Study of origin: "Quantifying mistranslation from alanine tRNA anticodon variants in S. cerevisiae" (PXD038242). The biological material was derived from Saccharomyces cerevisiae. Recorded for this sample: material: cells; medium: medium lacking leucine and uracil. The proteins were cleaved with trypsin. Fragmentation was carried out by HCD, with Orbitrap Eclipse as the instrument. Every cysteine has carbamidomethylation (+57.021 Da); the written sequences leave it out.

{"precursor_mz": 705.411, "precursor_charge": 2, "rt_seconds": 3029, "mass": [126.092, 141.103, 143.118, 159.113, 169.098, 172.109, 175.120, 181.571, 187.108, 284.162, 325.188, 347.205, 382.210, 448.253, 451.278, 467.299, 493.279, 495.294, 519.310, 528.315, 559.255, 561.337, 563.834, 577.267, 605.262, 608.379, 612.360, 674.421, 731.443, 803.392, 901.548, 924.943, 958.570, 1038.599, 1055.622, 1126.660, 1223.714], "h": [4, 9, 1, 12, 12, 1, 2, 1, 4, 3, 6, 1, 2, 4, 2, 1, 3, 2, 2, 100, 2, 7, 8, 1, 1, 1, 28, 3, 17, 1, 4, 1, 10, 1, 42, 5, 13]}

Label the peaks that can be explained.
175.120 y1+ +R; 347.205 y3+ +TA; 448.253 y4+ +T; 561.337 y5+ +L; 674.421 y6+ +I; 731.443 y7+ +G; 901.548 y8+ +K(+42.01); 451.278 y8++; 958.570 y9+ +G; 1055.622 y10+ +P; 528.315 y10++; 1126.660 y11+ +A; 563.834 y11++; 1223.714 y12+ +P; 612.360 y12++; 187.108 b2+ +SV; 284.162 b3+ +P; 1038.599 y10-NH3+; 519.310 y10-H2O++; 169.098 b2-H2O+; 159.113 a2+; 325.188 int. PGK(+42.01); 382.210 int. PGK(+42.01)G; 493.279 int. PAPGK(+42.01); 495.294 int. PGK(+42.01)GI; 608.379 int. PGK(+42.01)GIL; 126.092 imm. K(ac)-NH3; 143.118 imm. K(ac)

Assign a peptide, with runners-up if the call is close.
SVPAPGK(+42.01)GILTTAR
ID confidence: 99%

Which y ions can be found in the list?
y1, y3, y4, y5, y6, y7, y8, y9, y10, y11 and y12.

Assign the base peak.
m/z 528.315 represents y10++, namely the last 10 residues (PGKGILTTAR), charge 2+.

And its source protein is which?
Fatty acid synthase subunit alpha (FAS2, P19097), residues 1417 to 1430.